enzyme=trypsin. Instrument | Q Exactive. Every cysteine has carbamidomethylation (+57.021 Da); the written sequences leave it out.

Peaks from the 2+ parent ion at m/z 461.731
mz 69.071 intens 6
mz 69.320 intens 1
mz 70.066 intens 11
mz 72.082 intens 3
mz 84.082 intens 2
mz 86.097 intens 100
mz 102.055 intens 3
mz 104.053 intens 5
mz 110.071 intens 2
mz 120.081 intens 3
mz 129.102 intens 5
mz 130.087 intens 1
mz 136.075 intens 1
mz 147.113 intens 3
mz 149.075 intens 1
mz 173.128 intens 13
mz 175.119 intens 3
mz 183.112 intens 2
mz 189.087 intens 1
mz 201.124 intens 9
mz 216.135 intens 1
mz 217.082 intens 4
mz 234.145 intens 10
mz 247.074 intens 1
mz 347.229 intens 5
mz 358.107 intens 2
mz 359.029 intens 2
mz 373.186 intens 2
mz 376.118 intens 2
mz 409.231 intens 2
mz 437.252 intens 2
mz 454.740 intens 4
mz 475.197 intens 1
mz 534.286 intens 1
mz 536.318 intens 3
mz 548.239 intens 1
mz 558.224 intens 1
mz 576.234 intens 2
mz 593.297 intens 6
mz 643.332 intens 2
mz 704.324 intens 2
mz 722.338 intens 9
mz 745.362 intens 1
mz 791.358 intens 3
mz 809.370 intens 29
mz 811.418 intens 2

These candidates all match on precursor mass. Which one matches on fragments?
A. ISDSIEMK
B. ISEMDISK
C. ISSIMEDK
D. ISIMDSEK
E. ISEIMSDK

B, that is, ISEMDISK.

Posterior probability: 0.99
Assignments:
- 84.082: immonium K-NH3
- 86.097: immonium L/I
- 102.055: immonium E
- 104.053: immonium M
- 129.102: y(1)-H2O
- 130.087: y(1)-NH3
- 147.113: y(1)
- 173.128: a(2)
- 183.112: b(2)-H2O
- 189.087: int. SE-CO
- 201.124: b(2)
- 216.135: y(2)-H2O
- 217.082: int. SE
- 234.145: y(2)
- 247.074: int. MD
- 347.229: y(3)
- 358.107: int. EMD-H2O
- 376.118: int. EMD
- 548.239: a(5)
- 558.224: b(5)-H2O
- 576.234: b(5)
- 593.297: y(5)
- 704.324: y(6)-H2O
- 722.338: y(6)
- 791.358: y(7)-H2O
- 809.370: y(7)